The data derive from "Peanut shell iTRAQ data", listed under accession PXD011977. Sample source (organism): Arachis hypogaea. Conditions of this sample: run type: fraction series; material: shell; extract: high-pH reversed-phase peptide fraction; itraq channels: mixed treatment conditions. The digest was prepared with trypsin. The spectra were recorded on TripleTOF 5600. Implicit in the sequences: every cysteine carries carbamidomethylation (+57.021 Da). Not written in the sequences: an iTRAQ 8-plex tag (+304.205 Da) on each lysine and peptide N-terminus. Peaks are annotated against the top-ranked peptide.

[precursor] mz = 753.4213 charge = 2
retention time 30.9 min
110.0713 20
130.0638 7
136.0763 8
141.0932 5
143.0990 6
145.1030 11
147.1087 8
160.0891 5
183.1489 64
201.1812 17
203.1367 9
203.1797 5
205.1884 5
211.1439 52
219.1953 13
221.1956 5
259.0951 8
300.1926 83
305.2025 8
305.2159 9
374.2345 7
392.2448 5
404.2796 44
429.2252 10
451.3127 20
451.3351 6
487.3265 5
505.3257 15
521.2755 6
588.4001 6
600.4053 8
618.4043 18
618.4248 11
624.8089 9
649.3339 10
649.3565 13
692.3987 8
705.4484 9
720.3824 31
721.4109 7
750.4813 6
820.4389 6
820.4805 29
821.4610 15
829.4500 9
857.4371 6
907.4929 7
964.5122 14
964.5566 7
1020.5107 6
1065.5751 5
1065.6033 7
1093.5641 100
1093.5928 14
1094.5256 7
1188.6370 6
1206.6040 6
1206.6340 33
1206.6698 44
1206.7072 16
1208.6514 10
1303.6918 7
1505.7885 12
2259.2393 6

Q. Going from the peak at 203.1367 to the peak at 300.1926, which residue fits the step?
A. The peaks are 97.0559 apart, matching proline (P) with residue mass 97.0528.

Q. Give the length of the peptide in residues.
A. Residues: 12.

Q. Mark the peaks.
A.
1093.56: b8
300.19: y3
404.28: b1
1206.63: b9
820.48: b5
618.40: b3
505.33: b2
964.51: b7
203.14: y2
705.45: b4
600.41: b3-18
907.49: b6
1303.69: b10
1188.64: b9-18
487.33: b2-18

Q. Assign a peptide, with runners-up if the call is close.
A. VTISDSGELPIA, probability 99%

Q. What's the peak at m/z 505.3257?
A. Ion: b2. m/z: 505.3257. Corresponds to the first 2 residues (VT), charge 1+.

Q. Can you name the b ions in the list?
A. b1, b2, b3, b4, b5, b6, b7, b8, b9 and b10.

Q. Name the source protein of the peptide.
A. Peptidyl-prolyl cis-trans isomerase (DS421_19g668240, A0A6B9VCV4), residues 249 to 260.